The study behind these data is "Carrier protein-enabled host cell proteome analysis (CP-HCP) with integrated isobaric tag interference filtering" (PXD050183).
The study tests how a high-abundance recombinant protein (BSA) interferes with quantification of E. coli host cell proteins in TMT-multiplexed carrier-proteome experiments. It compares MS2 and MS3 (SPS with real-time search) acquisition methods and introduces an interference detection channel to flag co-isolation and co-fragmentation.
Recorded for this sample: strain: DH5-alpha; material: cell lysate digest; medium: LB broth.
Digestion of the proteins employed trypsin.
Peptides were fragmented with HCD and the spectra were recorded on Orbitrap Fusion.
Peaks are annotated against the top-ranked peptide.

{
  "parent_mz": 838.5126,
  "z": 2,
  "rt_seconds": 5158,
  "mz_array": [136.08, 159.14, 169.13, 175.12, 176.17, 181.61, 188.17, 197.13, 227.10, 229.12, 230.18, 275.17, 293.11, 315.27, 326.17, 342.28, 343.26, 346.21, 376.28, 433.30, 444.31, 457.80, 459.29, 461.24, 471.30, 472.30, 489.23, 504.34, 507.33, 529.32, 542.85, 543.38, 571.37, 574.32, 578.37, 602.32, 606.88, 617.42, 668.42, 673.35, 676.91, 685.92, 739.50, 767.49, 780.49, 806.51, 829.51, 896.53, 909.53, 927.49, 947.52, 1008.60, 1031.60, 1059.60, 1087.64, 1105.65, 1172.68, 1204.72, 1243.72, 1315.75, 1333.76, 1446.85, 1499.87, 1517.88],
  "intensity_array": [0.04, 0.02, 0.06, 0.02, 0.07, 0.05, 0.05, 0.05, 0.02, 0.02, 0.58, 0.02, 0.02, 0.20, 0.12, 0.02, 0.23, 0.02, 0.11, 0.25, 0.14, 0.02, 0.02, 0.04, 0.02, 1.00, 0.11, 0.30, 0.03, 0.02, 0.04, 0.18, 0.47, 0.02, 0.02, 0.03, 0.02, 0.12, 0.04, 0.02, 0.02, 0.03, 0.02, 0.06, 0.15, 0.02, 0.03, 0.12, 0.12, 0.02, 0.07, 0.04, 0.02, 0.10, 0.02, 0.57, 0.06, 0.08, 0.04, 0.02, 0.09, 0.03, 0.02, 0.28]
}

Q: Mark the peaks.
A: [(376.28, "y1 +K(tmt)"), (433.30, "y2 +G"), (504.34, "y3 +A"), (617.42, "y4 +I"), (780.49, "y5 +Y"), (909.53, "y6 +E"), (1008.60, "y7 +V"), (1105.65, "y8 +P"), (1204.72, "y9 +V"), (1333.76, "y10 +E"), (343.26, "b1 +(tmt)-I"), (472.30, "b2 +E"), (571.37, "b3 +V"), (668.42, "b4 +P"), (767.49, "b5 +V"), (896.53, "b6 +E"), (1059.60, "b7 +Y"), (1172.68, "b8 +I"), (1243.72, "b9 +A"), (1087.64, "y8-H2O"), (1315.75, "y10-H2O"), (315.27, "a1"), (444.31, "a2"), (543.38, "a3"), (739.50, "a5"), (1031.60, "a7"), (829.51, "prec-H2O++"), (169.13, "internal VP-CO"), (197.13, "internal VP"), (229.12, "internal EV"), (293.11, "internal EY"), (326.17, "internal EVP"), (489.23, "internal PVEY"), (602.32, "internal PVEYI"), (136.08, "imm. Y")]

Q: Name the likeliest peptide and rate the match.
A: (tmt)-IEVPVEYIAGK(tmt) [secure]

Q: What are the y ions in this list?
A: y1, y2, y3, y4, y5, y6, y7, y8, y9 and y10.

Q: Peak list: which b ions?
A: b1, b2, b3, b4, b5, b6, b7, b8 and b9.

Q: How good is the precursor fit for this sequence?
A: The m/z should be 838.5054 in theory, so the error is +8.6 ppm.